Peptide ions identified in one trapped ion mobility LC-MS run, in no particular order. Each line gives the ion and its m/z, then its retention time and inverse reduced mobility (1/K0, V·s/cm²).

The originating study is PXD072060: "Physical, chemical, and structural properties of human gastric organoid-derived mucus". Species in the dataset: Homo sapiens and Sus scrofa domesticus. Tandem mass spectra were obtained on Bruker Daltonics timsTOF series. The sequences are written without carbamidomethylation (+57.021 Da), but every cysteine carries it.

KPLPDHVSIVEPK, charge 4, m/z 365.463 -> 1/K0 0.704, RT 25.9 min
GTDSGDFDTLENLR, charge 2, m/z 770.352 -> 1/K0 0.962, RT 36.0 min
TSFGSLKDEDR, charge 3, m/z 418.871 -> 1/K0 0.710, RT 16.5 min
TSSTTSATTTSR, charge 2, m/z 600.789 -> 1/K0 0.870, RT 2.4 min
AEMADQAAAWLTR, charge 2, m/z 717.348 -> 1/K0 0.933, RT 40.6 min
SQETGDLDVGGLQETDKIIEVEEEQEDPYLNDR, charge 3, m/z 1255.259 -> 1/K0 1.066, RT 56.8 min
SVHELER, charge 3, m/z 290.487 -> 1/K0 0.638, RT 5.2 min
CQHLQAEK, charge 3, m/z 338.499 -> 1/K0 0.697, RT 2.6 min
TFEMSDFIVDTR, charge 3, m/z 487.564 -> 1/K0 0.776, RT 48.2 min
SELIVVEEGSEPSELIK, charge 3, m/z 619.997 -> 1/K0 0.870, RT 45.6 min
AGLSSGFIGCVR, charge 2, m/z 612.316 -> 1/K0 0.892, RT 33.8 min
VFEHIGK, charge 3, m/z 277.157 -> 1/K0 0.641, RT 12.4 min
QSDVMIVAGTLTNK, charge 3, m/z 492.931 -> 1/K0 0.785, RT 38.1 min
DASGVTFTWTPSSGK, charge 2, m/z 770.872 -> 1/K0 0.958, RT 35.2 min
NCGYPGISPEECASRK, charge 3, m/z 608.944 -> 1/K0 0.810, RT 21.0 min
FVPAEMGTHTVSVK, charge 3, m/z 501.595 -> 1/K0 0.789, RT 28.1 min
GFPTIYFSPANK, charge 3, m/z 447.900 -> 1/K0 0.729, RT 43.5 min
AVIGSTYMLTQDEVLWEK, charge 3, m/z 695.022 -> 1/K0 0.897, RT 54.3 min
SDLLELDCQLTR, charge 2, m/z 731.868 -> 1/K0 0.964, RT 41.9 min